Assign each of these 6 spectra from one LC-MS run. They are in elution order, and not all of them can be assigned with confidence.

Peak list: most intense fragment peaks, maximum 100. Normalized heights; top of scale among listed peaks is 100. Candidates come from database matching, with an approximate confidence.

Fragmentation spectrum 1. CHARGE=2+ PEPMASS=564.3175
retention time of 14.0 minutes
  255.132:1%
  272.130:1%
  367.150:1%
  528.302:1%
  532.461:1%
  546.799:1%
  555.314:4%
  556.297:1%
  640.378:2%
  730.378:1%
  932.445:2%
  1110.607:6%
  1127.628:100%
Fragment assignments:
  730.378 y6
  640.378 b5
  272.130 y2-NH3
  555.314 prec-H2O^2+
  1127.628 prec
Proposed sequence: QRLELAQNR (90%)

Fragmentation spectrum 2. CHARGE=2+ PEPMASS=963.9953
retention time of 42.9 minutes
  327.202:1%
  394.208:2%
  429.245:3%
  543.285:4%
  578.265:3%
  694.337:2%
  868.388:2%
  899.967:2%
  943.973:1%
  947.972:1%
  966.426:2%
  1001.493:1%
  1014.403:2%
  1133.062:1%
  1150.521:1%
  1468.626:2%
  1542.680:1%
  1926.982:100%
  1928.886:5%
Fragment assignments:
  429.245 y4
  543.285 y5 +N
  578.265 b9-NH3^2+
  1926.982 prec
Proposed sequence: WTNYKDHINLVNPANK (60%)

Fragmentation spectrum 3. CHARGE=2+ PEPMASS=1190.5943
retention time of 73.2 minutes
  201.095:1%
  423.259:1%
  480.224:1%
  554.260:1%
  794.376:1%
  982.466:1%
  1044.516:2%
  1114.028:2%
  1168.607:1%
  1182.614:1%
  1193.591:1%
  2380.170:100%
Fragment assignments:
  423.259 y3 +YLK
  480.224 b4
  794.376 b7 +TVN
  2380.170 prec
Proposed sequence: FFNATVNLYNTTWNDRYLK (60%)

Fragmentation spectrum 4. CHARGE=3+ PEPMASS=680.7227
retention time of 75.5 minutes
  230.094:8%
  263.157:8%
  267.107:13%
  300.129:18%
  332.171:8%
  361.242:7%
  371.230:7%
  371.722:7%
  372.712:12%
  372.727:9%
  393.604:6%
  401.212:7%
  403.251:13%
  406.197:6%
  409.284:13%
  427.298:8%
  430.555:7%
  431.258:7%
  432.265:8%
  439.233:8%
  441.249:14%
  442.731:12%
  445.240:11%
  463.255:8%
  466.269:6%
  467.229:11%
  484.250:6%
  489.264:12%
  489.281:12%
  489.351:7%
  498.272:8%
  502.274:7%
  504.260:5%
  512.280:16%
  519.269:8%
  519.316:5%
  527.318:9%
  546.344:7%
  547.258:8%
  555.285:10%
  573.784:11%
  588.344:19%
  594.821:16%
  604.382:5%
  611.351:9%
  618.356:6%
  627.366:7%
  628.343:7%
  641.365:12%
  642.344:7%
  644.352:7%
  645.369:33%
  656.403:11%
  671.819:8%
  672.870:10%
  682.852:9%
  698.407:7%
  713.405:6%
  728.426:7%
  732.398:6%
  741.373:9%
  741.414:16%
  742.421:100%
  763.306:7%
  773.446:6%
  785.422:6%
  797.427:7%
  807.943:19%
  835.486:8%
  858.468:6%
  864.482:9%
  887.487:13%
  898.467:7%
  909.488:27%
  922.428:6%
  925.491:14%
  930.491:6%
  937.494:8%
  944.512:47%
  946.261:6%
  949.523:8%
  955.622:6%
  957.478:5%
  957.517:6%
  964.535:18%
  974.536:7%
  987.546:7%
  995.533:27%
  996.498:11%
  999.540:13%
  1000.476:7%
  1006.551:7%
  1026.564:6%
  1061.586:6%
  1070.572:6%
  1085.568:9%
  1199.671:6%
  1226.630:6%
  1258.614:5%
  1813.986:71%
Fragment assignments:
  489.281 y4
  588.344 y5 +V
  645.369 y6 +G
  742.421 y7 +P
  1085.568 y10 +EDV
  713.405 y13^2+ +LKV
  1813.986 y17
  427.298 b4
  728.426 b7 +MGL
  1199.671 b11
  698.407 b13^2+ +VP
  627.366 y6-H2O
  628.343 y6-NH3
  409.284 b4-H2O
  641.365 b12-NH3^2+
Proposed sequence: LISLMGLKVEDVPGVTVNR (99%)
Likely also present: GGNAALGAAIGAAVGGGTGALIGNK, 3+, precursor 680.04. Ions: b4 300.129, y4 431.258, b6 484.250, y11 944.512, b13 995.533

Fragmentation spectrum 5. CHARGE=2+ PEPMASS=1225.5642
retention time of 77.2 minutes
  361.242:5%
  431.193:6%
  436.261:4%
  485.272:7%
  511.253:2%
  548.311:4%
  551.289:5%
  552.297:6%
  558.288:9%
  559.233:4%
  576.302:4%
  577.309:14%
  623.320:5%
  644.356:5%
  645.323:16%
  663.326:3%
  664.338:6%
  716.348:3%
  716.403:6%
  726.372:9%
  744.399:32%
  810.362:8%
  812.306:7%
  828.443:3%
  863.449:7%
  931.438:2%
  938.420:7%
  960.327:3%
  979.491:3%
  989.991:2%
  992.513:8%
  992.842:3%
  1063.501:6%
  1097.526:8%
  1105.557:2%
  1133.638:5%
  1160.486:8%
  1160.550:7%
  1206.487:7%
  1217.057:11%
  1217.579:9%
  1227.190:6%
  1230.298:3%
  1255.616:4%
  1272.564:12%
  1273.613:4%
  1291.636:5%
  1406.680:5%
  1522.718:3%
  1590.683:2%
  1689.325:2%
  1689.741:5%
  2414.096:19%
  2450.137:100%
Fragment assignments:
  436.261 y4
  551.289 y5 +D
  1272.564 y11
  576.302 b5
  663.326 b6 +S
  863.449 b8 +VT
  1291.636 b12
  1406.680 b13 +D
  558.288 b5-H2O
  645.323 b6-H2O
  744.399 b7-H2O
  1160.550 b11-H2O
  1273.613 b12-H2O
  548.311 a5
  1217.057 prec-NH3^2+
Proposed sequence: TLDFVSVTDAELDNDTYDAAFK (90%)

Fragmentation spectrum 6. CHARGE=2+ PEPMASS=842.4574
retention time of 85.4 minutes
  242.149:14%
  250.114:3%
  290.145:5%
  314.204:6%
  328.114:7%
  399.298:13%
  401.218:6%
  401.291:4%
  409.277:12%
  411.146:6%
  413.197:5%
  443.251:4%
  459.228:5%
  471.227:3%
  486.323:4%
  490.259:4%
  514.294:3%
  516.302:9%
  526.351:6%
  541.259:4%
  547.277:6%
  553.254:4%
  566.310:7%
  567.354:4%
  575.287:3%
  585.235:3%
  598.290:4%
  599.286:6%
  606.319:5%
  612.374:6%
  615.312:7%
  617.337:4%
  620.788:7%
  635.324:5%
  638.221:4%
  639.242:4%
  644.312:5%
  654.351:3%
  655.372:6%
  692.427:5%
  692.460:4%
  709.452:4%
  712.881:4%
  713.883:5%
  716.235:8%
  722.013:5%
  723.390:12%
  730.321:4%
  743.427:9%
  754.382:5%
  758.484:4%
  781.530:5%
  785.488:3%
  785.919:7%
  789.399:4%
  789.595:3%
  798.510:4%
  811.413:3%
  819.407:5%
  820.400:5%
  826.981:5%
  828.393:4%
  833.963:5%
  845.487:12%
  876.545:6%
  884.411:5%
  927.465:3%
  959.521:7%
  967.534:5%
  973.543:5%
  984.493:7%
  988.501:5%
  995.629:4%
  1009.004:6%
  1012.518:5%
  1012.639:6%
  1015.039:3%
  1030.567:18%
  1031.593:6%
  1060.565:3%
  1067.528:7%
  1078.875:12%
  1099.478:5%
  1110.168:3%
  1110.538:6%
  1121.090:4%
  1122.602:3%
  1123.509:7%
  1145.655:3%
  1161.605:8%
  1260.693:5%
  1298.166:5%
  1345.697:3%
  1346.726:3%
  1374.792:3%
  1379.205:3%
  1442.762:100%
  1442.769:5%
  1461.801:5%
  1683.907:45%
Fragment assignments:
  401.291 y3 +LLR
  845.487 y7
  973.543 y8 +Q
  1030.567 y9 +G
  1345.697 y12 +SDI
  1442.769 y13 +P
  785.919 y14^2+ +Q
  242.149 b2 +IQ
  541.259 b5 +PSD
  654.351 b6 +I
  712.881 y13-H2O^2+
  1683.907 prec
Proposed sequence: IQPSDIGQMVVDLLR (90%)

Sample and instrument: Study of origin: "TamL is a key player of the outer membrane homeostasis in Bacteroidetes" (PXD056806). The sample was prepared from Flavobacterium johnsoniae. Outer membrane or OMV proteins digested by FASP with trypsin; nanoLC (C18 Aurora 25 cm, 60 min gradient) on timsTOF Pro with DDA-PASEF. Digestion protease: trypsin. Tandem mass spectra were obtained on timsTOF Pro.